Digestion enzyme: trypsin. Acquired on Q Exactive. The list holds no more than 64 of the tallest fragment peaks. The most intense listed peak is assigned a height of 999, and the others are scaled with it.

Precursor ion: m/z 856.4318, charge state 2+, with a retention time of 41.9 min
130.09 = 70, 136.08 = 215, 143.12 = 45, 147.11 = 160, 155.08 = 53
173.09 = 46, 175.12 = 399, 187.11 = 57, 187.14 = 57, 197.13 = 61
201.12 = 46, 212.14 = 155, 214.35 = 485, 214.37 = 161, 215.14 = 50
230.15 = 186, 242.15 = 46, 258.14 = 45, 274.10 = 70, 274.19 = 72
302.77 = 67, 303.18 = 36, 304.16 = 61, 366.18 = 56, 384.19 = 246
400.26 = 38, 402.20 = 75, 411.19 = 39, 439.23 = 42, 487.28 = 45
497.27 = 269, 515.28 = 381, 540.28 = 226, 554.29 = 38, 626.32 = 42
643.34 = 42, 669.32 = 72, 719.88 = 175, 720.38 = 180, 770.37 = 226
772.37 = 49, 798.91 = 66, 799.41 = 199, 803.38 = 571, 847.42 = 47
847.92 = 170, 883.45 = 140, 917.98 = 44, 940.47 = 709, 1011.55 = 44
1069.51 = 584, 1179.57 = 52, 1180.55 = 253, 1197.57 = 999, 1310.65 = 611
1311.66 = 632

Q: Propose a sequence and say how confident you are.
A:
1. DGTKIQEGLTETTYR | 0.99

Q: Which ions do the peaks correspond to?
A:
136.08,immonium Y
175.12,y1
187.14,int(LT-CO)
197.13,int(LT-H2O)
212.14,int(TK-H2O)
215.14,int(LT)
230.15,int(TK)
242.15,int(IQ)
274.10,b3
384.19,b4-H2O
400.26,int(GTKI)
402.20,b4
439.23,y3
487.28,a5
497.27,b5-H2O
515.28,b5
540.28,y4
626.32,b6-NH3
643.34,b6
669.32,y5
719.88,y12²⁺
720.38,y12²⁺+i
770.37,y6
798.91,y14²⁺
847.42,precursor-H2O²⁺
847.92,precursor-NH3²⁺
883.45,y7
940.47,y8
1069.51,y9
1179.57,y10-H2O
1180.55,y10-NH3
1197.57,y10
1310.65,y11
1311.66,y11+i

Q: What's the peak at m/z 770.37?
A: That's y6 at m/z 770.37, in other words the last 6 residues (TETTYR), charge 1+.

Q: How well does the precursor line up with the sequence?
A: Theory gives m/z 856.4285; the error is then +3.9 ppm.

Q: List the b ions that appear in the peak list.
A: b3, b4, b5 and b6.